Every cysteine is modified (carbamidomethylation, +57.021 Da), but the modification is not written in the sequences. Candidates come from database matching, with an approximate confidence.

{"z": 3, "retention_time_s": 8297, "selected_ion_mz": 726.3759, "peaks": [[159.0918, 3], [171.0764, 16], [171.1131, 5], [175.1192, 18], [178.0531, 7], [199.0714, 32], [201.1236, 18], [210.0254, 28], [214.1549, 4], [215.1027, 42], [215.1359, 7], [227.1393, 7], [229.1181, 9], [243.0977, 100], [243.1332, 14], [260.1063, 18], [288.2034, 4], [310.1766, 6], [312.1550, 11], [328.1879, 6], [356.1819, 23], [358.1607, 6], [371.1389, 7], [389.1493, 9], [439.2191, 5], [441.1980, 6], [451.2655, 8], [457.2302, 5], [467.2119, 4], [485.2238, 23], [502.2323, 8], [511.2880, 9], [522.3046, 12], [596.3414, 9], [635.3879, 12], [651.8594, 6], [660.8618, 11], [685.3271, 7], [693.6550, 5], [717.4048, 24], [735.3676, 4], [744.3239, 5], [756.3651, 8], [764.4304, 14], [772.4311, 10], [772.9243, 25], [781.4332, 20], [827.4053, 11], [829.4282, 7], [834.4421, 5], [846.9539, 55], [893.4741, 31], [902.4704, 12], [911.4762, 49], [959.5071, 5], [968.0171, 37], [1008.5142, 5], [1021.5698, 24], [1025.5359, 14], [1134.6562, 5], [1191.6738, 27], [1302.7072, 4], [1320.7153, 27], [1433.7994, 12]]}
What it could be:
* [+26.0157]-TDLEMQIEGLKEELAYLR: 65%
Marked peaks:
171.1131	int. GL
175.1192	y1
201.1236	int. DL-CO
215.1027	a2
229.1181	int. DL
243.0977	b2
243.1332	int. LE
260.1063	int. MQ
288.2034	y2
328.1879	a3
356.1819	b3
358.1607	int. DLE
371.1389	int. EMQ-H2O
389.1493	int. EMQ
451.2655	y3
457.2302	a4
467.2119	b4-H2O
485.2238	b4
502.2323	int. LEMQ
511.2880	y8^2
522.3046	y4
596.3414	y10^2
635.3879	y5
651.8594	y11-H2O^2
660.8618	y11^2
717.4048	y12^2
744.3239	b6
764.4304	y6
772.4311	y13-H2O^2
772.9243	y13-NH3^2
781.4332	y13^2
846.9539	y14^2
893.4741	y7
902.4704	y15-H2O^2
911.4762	y15^2
959.5071	y16-NH3^2
968.0171	y16^2
1021.5698	y8
1025.5359	y17^2
1134.6562	y9
1191.6738	y10
1302.7072	y11-H2O
1320.7153	y11
1433.7994	y12

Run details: The sample derives from Homo sapiens. Cleavage enzyme: trypsin. The data come from Q Exactive HF.